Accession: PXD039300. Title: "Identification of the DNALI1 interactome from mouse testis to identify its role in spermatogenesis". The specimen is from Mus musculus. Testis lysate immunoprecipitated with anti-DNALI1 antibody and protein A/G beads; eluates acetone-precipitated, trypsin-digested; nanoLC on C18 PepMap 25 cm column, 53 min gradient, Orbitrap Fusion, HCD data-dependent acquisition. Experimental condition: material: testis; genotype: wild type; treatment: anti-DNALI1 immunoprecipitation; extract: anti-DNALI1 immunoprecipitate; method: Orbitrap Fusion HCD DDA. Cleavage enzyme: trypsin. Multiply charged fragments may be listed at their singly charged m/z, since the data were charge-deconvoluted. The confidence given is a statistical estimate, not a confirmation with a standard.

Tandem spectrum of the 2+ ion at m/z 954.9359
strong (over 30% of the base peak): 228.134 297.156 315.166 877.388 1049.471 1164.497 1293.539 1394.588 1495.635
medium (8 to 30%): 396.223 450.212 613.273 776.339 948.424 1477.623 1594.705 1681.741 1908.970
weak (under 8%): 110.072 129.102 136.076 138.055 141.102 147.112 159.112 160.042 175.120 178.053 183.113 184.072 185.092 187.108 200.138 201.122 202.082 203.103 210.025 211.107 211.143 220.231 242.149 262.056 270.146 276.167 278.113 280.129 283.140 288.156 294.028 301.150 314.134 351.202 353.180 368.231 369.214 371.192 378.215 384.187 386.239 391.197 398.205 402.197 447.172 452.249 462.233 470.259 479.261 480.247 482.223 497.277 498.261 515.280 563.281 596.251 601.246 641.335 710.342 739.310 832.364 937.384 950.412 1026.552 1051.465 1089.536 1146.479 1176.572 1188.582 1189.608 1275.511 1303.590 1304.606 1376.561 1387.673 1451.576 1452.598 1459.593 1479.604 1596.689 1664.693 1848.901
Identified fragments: 175.120 is y1 +R; 276.167 is y2 +T; 450.212 is y3 +C[+71.0371]; 613.273 is y4 +Y; 776.339 is y5 +Y; 877.388 is y6 +T; 948.424 is y7 +A; 1049.471 is y8 +T; 1164.497 is y9 +D; 1293.539 is y10 +E; 1394.588 is y11 +T; 1495.635 is y12 +T; 1594.705 is y13 +V; 1681.741 is y14 +S; 228.134 is b2 +LN; 315.166 is b3 +S; 515.280 is b5 +VT; 596.251 is y4-NH3; 1146.479 is y9-H2O; 1477.623 is y12-H2O; 739.310 is y12-H2O(2+); 832.364 is y14-H2O(2+); 211.107 is b2-NH3; 297.156 is b3-H2O; 396.223 is b4-H2O; 200.138 is a2; 159.112 is int SV-CO; 183.113 is int VT-H2O; 184.072 is int NS-H2O; 185.092 is int TT-H2O; 187.108 is int SV; 201.122 is int VT; 202.082 is int NS; 203.103 is int TT; 270.146 is int SVT-H2O; 283.140 is int NSV-H2O; 288.156 is int SVT; 301.150 is int NSV; 402.197 is int NSVT; 447.172 is int TTED; 136.076 is imm Y
Putative peptide: LNSVTTEDTATYYC[+71.0371]TR
Posterior probability: 90%
Formula: C80H125N21O31S; Monoisotopic mass: 1907.8571 Da; Precursor mass error: +0.1 ppm; Protein match: VH gene product (Q6LBQ5)